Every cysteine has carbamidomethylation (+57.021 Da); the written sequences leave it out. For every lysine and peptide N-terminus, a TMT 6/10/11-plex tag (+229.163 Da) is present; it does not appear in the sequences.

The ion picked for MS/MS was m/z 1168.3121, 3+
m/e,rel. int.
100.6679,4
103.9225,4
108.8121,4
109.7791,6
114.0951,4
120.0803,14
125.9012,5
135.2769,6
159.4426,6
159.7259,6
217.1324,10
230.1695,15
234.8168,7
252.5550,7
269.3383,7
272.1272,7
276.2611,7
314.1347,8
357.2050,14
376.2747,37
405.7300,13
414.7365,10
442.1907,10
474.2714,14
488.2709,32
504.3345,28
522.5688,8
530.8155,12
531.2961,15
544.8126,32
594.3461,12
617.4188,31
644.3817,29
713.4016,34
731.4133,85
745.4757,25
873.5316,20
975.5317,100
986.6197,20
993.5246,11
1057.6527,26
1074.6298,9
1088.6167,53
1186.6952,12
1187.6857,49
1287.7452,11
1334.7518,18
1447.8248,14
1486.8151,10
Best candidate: TAELSPFIVFIAPTDQGAQTEALQQLQK - very high
Mods: only the fixed ones
Chemical formula: C153[13C]8H258N36[15N]2O48
Precursor error: +0.6 ppm
Bond coverage: 17 of 27
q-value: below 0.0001
From protein: 55 kDa erythrocyte membrane protein (MPP1, A0ABI7VTB0)
Protein's organism: Felis catus
Neutral mass: 3501.914 Da
Residues the ladder does not order: T1-E3, P6-F7, A12-Q19
Peak assignments:
mz,ion
376.2747,y1
504.3345,y2
617.4188,y3
745.4757,y4
873.5316,y5
986.6197,y6
1057.6527,y7
1186.6952,y8
1287.7452,y9
531.2961,b3
644.3817,b4
731.4133,b5
975.5317,b7
1088.6167,b8
1187.6857,b9
1334.7518,b10
1447.8248,b11
713.4016,b5-H2O
314.1347,PTD internal
442.1907,PTDQ internal
120.0803,immonium F
230.1695,intact tag

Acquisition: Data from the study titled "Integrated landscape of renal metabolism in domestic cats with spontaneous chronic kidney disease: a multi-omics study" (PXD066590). The sample derives from Felis catus. Conditions of this sample: material: kidney cortex. Proteolysis was carried out with trypsin. The spectra were recorded on Orbitrap Fusion Lumos.